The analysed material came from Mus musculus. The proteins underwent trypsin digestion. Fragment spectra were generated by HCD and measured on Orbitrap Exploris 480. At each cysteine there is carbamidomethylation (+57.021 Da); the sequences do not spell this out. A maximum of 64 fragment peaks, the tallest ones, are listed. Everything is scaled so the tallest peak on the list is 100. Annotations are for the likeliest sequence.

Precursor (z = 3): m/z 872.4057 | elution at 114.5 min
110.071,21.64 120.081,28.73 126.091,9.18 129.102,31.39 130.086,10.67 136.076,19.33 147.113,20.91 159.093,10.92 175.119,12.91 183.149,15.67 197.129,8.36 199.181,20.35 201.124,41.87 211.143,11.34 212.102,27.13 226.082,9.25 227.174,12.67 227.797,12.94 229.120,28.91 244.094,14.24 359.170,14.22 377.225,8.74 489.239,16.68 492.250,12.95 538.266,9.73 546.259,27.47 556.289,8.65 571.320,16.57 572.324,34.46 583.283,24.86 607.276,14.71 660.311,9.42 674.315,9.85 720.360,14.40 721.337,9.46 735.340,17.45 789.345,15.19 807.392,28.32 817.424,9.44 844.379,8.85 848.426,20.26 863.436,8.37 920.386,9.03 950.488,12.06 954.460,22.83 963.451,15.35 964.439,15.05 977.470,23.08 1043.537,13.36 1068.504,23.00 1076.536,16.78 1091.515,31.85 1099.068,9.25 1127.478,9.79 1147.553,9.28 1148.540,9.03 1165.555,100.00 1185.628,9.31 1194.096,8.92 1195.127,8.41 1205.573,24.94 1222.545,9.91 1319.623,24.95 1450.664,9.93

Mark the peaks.
147.11 y1; 377.23 y3; 492.25 y4; 607.28 y5; 720.36 y6; 807.39 y7; 954.46 y8; 1068.50 y9; 1165.56 y10; 583.28 y10^2; 229.12 b2; 963.45 b10; 1076.54 b11; 1205.57 b12; 1319.62 b13; 660.31 b13^2; 1450.66 b14; 129.10 y1-H2O; 130.09 y1-NH3; 1147.55 y10-H2O; 1148.54 y10-NH3; 201.12 a2; 197.13 internal PV; 212.10 internal PN; 226.08 internal EN-H2O; 244.09 internal EN; 359.17 internal PNF; 674.32 internal PNFSLD; 110.07 imm. H; 120.08 imm. F

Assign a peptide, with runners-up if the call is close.
VEPVGHADTGLENMPNFSLDDMVK
Confidence: high, 99%

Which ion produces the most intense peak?
Identity of m/z 1165.555: y10 - the last 10 residues (PNFSLDDMVK), charge 1+.

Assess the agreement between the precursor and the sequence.
Calculated m/z 872.4087 implies an error of -3.5 ppm.

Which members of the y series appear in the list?
y1, y3, y4, y5, y6, y7, y8, y9 and y10.